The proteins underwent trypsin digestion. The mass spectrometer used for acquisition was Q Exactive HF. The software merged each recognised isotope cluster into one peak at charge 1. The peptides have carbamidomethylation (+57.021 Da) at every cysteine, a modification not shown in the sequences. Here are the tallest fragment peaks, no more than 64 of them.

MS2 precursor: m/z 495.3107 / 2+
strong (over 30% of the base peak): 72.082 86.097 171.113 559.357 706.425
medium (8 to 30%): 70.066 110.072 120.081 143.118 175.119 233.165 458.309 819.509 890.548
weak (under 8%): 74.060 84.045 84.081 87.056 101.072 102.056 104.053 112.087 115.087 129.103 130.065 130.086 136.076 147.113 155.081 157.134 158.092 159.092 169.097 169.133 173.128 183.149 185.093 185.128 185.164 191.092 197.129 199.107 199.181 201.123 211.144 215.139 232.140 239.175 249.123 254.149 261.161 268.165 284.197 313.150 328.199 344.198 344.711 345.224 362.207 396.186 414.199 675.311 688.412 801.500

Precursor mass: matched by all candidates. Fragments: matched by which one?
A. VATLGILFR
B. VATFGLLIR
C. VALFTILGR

C: VALFTILGR. Totals of matched b and y ions: 4 for A, 4 for B and 10 for C.

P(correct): 0.99
Annotation: imm(L/I) at 86.097 | imm(V) at 72.082 | y_6 at 706.425 | y_5 at 559.357 | b_2 at 171.113 | y_7 at 819.509 | a_2 at 143.118 | imm(F) at 120.081 | y_8 at 890.548 | internal LF-CO at 233.165 | y_1 at 175.119 | y_4 at 458.309 | b_3 at 284.197 | y_3 at 345.224 | internal AL-CO at 157.134 | y_2 at 232.140 | y_6-H2O at 688.412 | internal TI-H2O at 197.129 | internal AL at 185.128 | y_3-NH3 at 328.199 | internal TI at 215.139 | internal LFT-H2O at 344.198 | internal LF at 261.161 | y_6-H2O^2+ at 344.711 | y_1-NH3 at 158.092 | internal FT at 249.123 | imm(T) at 74.060 | internal LFT at 362.207 | y_7-H2O at 801.500 | imm(R-NH3) at 112.087